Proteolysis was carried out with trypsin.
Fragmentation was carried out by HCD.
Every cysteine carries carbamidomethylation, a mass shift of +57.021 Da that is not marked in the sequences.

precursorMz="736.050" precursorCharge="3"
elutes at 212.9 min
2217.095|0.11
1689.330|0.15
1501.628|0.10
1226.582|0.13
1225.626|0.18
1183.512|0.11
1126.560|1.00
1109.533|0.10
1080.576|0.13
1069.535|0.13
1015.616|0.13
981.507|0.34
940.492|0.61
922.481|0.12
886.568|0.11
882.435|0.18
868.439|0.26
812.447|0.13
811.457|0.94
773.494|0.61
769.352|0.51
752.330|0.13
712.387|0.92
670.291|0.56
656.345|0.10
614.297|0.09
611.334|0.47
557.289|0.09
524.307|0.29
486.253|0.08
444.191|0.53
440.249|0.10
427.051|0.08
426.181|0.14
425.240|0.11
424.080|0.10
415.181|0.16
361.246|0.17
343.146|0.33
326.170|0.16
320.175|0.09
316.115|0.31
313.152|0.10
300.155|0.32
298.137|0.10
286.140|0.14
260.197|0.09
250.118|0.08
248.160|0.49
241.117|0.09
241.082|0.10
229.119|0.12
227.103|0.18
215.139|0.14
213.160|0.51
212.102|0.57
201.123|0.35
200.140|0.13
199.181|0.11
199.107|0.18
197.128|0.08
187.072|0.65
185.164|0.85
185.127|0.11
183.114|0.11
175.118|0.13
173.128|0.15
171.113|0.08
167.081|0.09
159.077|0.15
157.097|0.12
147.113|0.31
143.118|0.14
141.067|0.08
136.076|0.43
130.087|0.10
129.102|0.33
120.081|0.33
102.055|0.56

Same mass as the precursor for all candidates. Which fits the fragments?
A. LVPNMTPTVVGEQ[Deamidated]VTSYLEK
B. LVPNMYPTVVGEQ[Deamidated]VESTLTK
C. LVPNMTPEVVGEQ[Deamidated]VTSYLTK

Choice C, LVPNMTPEVVGEQ[Deamidated]VTSYLTK. Matched ions (b and y): 4 for A, 4 for B and 16 for C.

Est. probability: 0.99
Assignments:
y10	1126.560
y7	811.457
y6	712.387
a2	185.164
GE internal	187.072
y8	940.492
PN internal	212.102
imm. E	102.055
PNMT internal	444.191
b2	213.160
y2	248.160
y5	611.334
imm. Y	136.076
VT internal	201.123
b9	981.507
PNM internal	343.146
y1-H2O	129.102
y1	147.113
GEQ[Deamidated] internal	316.115
y4	524.307
PE internal	227.103
TP internal	199.107
b8	882.435
y11	1225.626
y3	361.246
PEV internal	326.170
VGEQ[Deamidated] internal	415.181
GE-CO internal	159.077
VT-CO internal	173.128
LT internal	215.139
VGE internal	286.140
y9	1069.535
b10	1080.576
EV internal	229.119
y8-H2O	922.481
VG internal	157.097
PEVV internal	425.240
VT-H2O internal	183.114
y1-NH3	130.087
b6	656.345
y10-NH3	1109.533
TP-CO internal	171.113
VP internal	197.128